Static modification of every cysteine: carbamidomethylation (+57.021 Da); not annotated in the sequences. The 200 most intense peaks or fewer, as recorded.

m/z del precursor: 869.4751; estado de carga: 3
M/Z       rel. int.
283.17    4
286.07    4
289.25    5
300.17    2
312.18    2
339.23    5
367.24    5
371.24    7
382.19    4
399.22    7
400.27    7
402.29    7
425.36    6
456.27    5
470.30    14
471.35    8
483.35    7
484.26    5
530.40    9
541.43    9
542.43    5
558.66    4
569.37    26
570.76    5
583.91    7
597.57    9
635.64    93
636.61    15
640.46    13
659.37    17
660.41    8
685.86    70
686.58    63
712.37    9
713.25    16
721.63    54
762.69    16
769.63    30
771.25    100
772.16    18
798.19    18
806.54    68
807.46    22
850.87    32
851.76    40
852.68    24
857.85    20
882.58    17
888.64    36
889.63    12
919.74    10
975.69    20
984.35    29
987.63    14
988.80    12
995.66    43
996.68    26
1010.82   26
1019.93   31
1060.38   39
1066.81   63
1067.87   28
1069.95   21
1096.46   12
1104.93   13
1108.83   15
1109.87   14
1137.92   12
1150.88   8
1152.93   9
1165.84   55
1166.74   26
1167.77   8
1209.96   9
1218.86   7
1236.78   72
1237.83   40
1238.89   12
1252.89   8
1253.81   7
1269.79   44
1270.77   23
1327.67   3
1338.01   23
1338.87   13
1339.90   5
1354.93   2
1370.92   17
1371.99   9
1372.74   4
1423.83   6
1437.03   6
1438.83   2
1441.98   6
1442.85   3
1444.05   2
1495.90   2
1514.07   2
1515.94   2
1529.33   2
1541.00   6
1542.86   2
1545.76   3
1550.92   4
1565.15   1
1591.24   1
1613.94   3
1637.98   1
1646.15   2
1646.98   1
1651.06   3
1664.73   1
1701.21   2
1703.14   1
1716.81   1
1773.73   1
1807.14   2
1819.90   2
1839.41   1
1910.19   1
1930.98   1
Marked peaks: 289.25 = y2+; 402.29 = y3+; 530.40 = y4+; 659.37 = y5+; 888.64 = y7+; 987.63 = y8+; 558.66 = y9++; 1269.79 = y11+; 635.64 = y11++; 1370.92 = y12+; 685.86 = y12++; 1441.98 = y13+; 721.63 = y13++; 1541.00 = y14+; 771.25 = y14++; 806.54 = y15++; 919.74 = y17++; 984.35 = y18++; 1019.93 = y19++; 1104.93 = y21++; 286.07 = b3+; 399.22 = b4+; 470.30 = b5+; 569.37 = b6+; 640.46 = b7+; 769.63 = b8+; 882.58 = b9+; 995.66 = b10+; 1066.81 = b11+; 1165.84 = b12+; 1236.78 = b13+; 1338.01 = b14+; 1252.89 = y11-NH3+; 1423.83 = y13-H2O+; 1010.82 = y19-H2O++; 1060.38 = y20-H2O++; 1209.96 = y23-H2O++; 1150.88 = b23-H2O++; 541.43 = a6+; 660.41 = y5+ iso1; 889.63 = y7+ iso1; 996.68 = b10+ iso1; 1067.87 = b11+ iso1; 1166.74 = b12+ iso1; 1237.83 = b13+ iso1; 1253.81 = y11-NH3+ iso1; 1270.77 = y11+ iso1; 1338.87 = b14+ iso1; 1371.99 = y12+ iso1; 1442.85 = y13+ iso1
Matches:
1. AVDLAVAELIAVATPGQVTQEQLNR [almost certain, 99%]
PTMs: none | Elemental formula: C113H192N32O38 | Calculated mass: 2605.4075 Da | Intensity explained: 69%

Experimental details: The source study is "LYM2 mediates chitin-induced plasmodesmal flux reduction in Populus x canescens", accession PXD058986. Organism(s): Populus tremula x Populus alba. Sample conditions: strain: INRA 717-1B4; material: leaf; extract: chitin bead affinity pull-down, SDS-PAGE gel slice in-gel tryptic digest. The digest was prepared with trypsin. Recorded on LTQ Orbitrap Velos. Low-resolution MS/MS; allow 0.5 m/z on fragment masses.